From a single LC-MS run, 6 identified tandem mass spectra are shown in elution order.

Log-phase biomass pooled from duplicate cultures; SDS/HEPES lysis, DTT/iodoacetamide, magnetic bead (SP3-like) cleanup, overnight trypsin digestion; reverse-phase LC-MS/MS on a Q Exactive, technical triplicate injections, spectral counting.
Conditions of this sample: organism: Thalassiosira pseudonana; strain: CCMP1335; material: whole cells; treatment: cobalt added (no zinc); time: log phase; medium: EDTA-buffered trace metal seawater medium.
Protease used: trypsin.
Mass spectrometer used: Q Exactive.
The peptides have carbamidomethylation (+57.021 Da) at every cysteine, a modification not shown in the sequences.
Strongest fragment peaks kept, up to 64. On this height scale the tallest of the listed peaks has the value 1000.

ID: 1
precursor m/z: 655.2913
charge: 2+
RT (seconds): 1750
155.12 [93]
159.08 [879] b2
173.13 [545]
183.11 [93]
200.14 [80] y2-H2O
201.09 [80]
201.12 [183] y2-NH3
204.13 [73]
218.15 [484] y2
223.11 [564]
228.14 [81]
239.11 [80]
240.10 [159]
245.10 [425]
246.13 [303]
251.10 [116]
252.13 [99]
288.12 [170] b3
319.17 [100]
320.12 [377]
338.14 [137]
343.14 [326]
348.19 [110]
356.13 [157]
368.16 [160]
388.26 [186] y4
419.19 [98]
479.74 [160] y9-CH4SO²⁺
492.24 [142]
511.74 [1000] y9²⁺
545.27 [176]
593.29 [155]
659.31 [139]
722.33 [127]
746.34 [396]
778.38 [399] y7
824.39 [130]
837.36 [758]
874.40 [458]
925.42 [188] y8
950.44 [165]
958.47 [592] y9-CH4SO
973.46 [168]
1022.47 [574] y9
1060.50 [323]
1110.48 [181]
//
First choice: SAEPM[+15.9949]CTEGIAK (95%)
Mods: oxidation on M5
Matched intensity: 40%
From protein: Carboxypeptidase (THAPSDRAFT_15093, B8LDQ8)
Protein positions: 194-205
Neutral mass: 1308.568 Da

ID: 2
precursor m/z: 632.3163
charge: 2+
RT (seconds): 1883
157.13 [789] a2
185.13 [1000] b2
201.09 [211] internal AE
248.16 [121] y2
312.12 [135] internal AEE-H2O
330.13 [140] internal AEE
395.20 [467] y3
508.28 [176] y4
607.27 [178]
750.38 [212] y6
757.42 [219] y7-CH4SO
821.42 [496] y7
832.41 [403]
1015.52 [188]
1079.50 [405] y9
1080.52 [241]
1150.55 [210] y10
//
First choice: IAEEANQIM[+15.9949]TK (99%)
Mods: oxidation on M9
Matched intensity: 82%
From protein: SSD domain-containing protein (THAPSDRAFT_21161, B8BTM9)
Protein positions: 920-930
Neutral mass: 1262.618 Da

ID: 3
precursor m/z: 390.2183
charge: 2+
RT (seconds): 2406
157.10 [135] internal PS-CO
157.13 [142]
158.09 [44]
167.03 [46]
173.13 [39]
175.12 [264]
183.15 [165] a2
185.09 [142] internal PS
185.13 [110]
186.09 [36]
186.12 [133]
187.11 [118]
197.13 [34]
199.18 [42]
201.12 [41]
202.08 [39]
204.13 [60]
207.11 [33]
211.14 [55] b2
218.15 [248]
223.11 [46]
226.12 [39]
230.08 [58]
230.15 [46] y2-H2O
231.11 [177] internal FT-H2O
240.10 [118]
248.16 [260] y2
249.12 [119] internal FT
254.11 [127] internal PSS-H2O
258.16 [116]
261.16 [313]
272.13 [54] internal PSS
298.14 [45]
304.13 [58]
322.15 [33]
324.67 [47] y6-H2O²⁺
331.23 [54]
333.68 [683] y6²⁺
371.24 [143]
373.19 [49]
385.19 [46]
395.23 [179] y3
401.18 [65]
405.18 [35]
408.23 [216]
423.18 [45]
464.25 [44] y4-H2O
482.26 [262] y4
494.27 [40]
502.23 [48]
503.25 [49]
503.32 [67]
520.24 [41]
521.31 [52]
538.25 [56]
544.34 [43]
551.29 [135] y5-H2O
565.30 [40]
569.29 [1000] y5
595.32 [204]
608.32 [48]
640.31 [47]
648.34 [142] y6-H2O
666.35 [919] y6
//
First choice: LPSSFTK (90%)
Mods: none
Matched intensity: 56%
From protein: Uncharacterized protein (THAPS_14106, B5YN56)
Protein positions: 186-192
Neutral mass: 778.422 Da

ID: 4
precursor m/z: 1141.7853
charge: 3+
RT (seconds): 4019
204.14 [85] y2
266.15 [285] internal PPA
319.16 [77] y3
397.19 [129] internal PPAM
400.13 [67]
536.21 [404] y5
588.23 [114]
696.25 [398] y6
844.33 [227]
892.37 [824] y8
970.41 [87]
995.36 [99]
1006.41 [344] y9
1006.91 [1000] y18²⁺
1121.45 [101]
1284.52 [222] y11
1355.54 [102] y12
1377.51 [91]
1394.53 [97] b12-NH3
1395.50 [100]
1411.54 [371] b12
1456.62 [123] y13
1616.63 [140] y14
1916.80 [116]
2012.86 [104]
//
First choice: IATDM[+15.9949]M[+15.9949]EGNCQQPPAMCTADYNPVCGCDGK (90%)
Mods: oxidation on M5 and oxidation on M6
Matched intensity: 81%
Neutral mass: 3422.334 Da

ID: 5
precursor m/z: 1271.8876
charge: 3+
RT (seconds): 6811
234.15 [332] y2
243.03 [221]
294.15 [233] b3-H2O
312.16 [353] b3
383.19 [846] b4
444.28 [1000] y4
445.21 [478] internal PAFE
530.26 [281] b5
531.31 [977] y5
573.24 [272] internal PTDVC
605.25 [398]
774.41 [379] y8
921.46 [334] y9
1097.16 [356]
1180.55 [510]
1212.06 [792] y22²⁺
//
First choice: [+42.0106]-ATPAFECPTDVCPPM[+15.9949]FDQYAGQTSYFGGESPLSK (90%)
Mods: acetylation on the N-terminus and oxidation on M15
Matched intensity: 81%
From protein: Urea transporter (THAPSDRAFT_24250, B8C8U3)
Protein positions: 2-35
Neutral mass: 3812.641 Da

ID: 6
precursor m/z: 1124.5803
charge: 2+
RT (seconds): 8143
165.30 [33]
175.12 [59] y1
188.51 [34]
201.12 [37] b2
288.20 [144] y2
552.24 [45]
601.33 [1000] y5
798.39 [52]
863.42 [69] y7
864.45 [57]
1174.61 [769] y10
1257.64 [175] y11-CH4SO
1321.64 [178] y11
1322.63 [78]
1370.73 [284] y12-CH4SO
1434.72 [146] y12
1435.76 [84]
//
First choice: LSLDGNTILM[+15.9949]PTIFDPSELR (90%)
Mods: oxidation on M10
Matched intensity: 88%
From protein: Acetyl-coa carboxylase (ACC, B5YMF5)
Protein positions: 719-738
Neutral mass: 2247.146 Da